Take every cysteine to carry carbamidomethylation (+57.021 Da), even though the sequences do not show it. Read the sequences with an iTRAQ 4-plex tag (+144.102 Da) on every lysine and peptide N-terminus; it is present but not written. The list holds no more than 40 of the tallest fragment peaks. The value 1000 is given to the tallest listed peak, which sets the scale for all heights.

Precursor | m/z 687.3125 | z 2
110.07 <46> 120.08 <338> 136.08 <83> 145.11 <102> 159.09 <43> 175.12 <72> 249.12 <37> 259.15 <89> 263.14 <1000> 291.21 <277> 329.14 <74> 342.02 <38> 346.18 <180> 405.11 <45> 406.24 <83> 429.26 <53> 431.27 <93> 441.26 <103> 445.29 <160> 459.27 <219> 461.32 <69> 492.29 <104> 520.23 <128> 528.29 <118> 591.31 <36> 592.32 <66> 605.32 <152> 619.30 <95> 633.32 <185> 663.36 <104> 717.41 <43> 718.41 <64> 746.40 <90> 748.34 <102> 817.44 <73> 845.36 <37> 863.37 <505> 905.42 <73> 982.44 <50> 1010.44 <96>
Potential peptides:
1. NSICEDFTPF: secure, 99%
Mass error: +1.0 ppm
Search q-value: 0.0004
From protein: Disintegrin and metalloproteinase domain-containing protein 1b (Adam1b, Q8R534)
Position in protein: 622-631
Precursor neutral mass: 1372.610 Da
Specificity: one end was not made by the enzyme
Residues whose order the peaks leave open: P9-F10
Peak annotations:
110.07 <46>(n/a) 120.08 <338>(imm F) 136.08 <83>(n/a) 145.11 <102>(whole tag) 159.09 <43>(n/a) 175.12 <72>(n/a) 249.12 <37>(int. FT) 259.15 <89>(b1) 263.14 <1000>(y2) 291.21 <277>(n/a) 329.14 <74>(n/a) 342.02 <38>(n/a) 346.18 <180>(b2) 405.11 <45>(int. CED) 406.24 <83>(n/a) 429.26 <53>(n/a) 431.27 <93>(a3) 441.26 <103>(b3-H2O) 445.29 <160>(n/a) 459.27 <219>(b3) 461.32 <69>(n/a) 492.29 <104>(n/a) 520.23 <128>(n/a) 528.29 <118>(n/a) 591.31 <36>(a4) 592.32 <66>(n/a) 605.32 <152>(n/a) 619.30 <95>(b4) 633.32 <185>(n/a) 663.36 <104>(n/a) 717.41 <43>(n/a) 718.41 <64>(n/a) 746.40 <90>(n/a) 748.34 <102>(b5) 817.44 <73>(n/a) 845.36 <37>(b6-H2O) 863.37 <505>(b6) 905.42 <73>(n/a) 982.44 <50>(a7) 1010.44 <96>(b7)

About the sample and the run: The biological source of the sample is Mus musculus. The sample: material: sperm; itraq mix: Cmtm4 knockout and wild type. Protease for the digest: trypsin. The spectra were recorded on Q Exactive.